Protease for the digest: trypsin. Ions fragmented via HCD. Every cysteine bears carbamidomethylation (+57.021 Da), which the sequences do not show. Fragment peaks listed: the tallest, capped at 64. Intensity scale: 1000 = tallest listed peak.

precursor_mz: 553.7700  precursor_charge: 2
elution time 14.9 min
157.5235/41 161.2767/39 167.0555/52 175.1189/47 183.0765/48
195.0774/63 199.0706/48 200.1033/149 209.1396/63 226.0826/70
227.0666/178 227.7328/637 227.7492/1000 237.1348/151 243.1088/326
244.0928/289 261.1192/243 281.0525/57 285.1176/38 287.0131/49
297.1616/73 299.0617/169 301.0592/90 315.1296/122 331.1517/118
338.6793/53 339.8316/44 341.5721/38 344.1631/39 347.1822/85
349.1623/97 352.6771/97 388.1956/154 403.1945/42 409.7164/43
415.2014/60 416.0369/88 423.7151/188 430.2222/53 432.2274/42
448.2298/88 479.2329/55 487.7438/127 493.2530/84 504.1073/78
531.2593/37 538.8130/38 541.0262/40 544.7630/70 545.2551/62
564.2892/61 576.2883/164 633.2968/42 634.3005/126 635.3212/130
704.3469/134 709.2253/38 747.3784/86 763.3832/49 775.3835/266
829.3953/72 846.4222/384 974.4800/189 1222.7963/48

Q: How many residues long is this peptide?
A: It contains 10 residues.

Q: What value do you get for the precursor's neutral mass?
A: The calculation (m/z − 1.00728) × 2 returns 1105.525 Da.

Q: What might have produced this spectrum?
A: NPHVQQAAQN (near certain, 99%)

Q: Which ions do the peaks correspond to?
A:
195.0774 b2-NH3
200.1033 internal-QA
209.1396 internal-HV-CO
237.1348 internal-HV
243.1088 y2-H2O
244.0928 y2-NH3
261.1192 y2
315.1296 y3-NH3
331.1517 b3-H2O
344.1631 b6-NH3++
349.1623 b3
352.6771 b6++
388.1956 b7++
403.1945 y4
415.2014 b8-NH3++
423.7151 b8++
430.2222 b4-H2O
448.2298 b4
479.2329 b9-NH3++
487.7438 b9++
493.2530 internal-HVQQ
544.7630 precursor-H2O++
545.2551 precursor-NH3++
576.2883 b5
704.3469 b6
775.3835 b7
829.3953 b8-NH3
846.4222 b8
974.4800 b9

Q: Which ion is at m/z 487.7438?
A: m/z 487.7438 is due to b9++, that is, the first 9 residues (NPHVQQAAQ), charge 2+.

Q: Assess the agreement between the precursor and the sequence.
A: Theory gives m/z 553.7705; the error is then -0.9 ppm.

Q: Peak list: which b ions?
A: b3, b4, b5, b6, b7, b8 and b9.

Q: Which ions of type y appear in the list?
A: y2 and y4.